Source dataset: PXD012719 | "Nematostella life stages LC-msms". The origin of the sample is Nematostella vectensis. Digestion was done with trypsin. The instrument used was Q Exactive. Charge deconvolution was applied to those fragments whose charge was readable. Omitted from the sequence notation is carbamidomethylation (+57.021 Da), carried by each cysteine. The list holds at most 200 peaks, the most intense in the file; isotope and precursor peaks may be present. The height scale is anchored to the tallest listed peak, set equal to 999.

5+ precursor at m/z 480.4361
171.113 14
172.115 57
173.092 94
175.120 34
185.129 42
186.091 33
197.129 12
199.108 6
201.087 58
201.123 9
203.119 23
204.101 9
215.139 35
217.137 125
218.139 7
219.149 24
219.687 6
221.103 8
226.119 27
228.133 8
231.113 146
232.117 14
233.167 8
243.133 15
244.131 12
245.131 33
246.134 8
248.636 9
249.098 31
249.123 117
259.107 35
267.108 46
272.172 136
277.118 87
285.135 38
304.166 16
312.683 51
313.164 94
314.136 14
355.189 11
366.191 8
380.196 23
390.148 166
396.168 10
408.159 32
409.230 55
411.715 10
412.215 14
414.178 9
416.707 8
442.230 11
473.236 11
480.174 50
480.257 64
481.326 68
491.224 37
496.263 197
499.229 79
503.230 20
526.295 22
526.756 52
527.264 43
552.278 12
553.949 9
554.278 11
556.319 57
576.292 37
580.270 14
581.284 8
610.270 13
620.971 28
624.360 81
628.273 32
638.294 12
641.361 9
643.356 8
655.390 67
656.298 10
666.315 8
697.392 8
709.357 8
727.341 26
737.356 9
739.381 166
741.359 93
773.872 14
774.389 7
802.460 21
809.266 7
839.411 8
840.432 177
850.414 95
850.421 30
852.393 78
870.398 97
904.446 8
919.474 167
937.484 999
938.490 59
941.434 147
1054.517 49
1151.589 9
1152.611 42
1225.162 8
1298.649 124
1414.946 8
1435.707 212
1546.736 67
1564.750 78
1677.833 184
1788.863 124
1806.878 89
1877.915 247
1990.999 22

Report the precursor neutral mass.
Evaluating 5 × (m/z − 1.00728) gives 2397.144 Da.

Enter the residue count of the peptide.
Its length is 20 residues.

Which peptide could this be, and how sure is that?
EFMLAEIEHFVDPTDKSHPR
Chance of being right: 99%
Other possibilities: -

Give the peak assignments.
171.11 [internal-PT-CO] | 173.09 [internal-AE-CO] | 175.12 [y1] | 185.13 [internal-LA] | 199.11 [internal-PT] | 201.09 [internal-AE] | 215.14 [internal-EI-CO] | 217.14 [internal-ML-CO] | 218.14 [internal-ML-CO isotope] | 243.13 [internal-EI] | 244.13 [internal-DK] | 245.13 [internal-ML] | 246.13 [internal-ML isotope] | 248.64 [y4 2+] | 249.10 [internal-EH-H2O] | 249.12 [a2] | 259.11 [b2-H2O] | 267.11 [internal-EH] | 272.17 [y2] | 277.12 [b2] | 285.14 [internal-HF] | 304.17 [y5-NH3 2+] | 312.68 [y5 2+] | 313.16 [y8 3+] | 314.14 [internal-DPT] | 390.15 [b3-H2O] | 396.17 [internal-EHF-H2O] | 408.16 [b3] | 409.23 [y3] | 411.72 [y7-H2O 2+] | 414.18 [internal-EHF] | 442.23 [internal-PTDK] | 496.26 [y4] | 499.23 [internal-HFVD] | 503.23 [b4-H2O] | 526.76 [y9 2+] | 527.26 [internal-IEHF] | 576.29 [y10 2+] | 624.36 [y5] | 709.36 [y12-H2O 2+] | 739.38 [y6] | 773.87 [y13-H2O 2+] | 840.43 [y7] | 919.47 [y8-H2O] | 937.48 [y8] | 938.49 [y8 isotope] | 1151.59 [y10] | 1298.65 [y11] | 1435.71 [y12] | 1546.74 [y13-H2O] | 1564.75 [y13] | 1677.83 [y14] | 1788.86 [y15-H2O] | 1806.88 [y15] | 1877.92 [y16] | 1991.00 [y17]